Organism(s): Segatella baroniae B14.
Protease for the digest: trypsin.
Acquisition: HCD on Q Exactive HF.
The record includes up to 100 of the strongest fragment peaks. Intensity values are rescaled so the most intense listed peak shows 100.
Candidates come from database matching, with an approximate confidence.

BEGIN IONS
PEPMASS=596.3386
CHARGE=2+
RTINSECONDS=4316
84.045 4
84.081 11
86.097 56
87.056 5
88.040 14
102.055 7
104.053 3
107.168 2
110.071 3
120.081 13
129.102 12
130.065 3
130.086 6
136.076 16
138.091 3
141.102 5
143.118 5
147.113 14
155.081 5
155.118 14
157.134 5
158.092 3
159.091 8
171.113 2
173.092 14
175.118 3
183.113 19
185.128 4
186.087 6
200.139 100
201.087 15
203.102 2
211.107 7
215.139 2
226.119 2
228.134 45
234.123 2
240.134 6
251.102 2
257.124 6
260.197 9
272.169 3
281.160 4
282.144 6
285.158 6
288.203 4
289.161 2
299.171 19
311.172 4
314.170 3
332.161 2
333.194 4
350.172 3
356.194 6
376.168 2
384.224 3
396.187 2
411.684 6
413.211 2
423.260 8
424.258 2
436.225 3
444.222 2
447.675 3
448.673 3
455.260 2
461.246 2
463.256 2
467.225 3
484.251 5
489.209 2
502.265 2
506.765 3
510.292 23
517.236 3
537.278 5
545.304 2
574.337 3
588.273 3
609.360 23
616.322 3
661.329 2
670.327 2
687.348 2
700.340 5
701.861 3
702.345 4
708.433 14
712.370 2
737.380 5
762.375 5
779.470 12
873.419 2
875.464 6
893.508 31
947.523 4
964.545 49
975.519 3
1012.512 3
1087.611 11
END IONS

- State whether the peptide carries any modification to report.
  No modifications to list.

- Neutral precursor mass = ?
  By the relation M = (m/z − 1.00728) × 2, M is 1190.663 Da.

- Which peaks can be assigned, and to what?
  y1 +K (147.113), y2 +L (260.197), y3 +Y (423.260), y4 +S (510.292), y5 +V (609.360), y6 +V (708.433), y7 +A (779.470), y8 +N (893.508), y9 +A (964.545), b2 +NL (228.134), b3 +A (299.171), b4 +N (413.211), b5 +A (484.251), y1-H2O (129.102), y1-NH3 (130.086), y9-NH3 (947.523), b2-NH3 (211.107), b3-H2O (281.160), b3-NH3 (282.144), b4-NH3 (396.187), b5-NH3 (467.225), a1 (87.056), a2 (200.139), int. AV-CO (143.118), int. LA-CO (157.134), int. AN-CO (158.092), int. AV (171.113), int. LA (185.128), int. AN (186.087), int. SY (251.102), int. ANA (257.124), int. NAV (285.158), int. VSY-H2O (332.161), int. VSY (350.172), int. ANAV (356.194), int. NAVV (384.224), int. VSYL (463.256), Imm-K-NH3 (84.081), Imm-L/I (86.097), Imm-Y (136.076)

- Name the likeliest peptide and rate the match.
  1) NLANAVVSYLK 0.99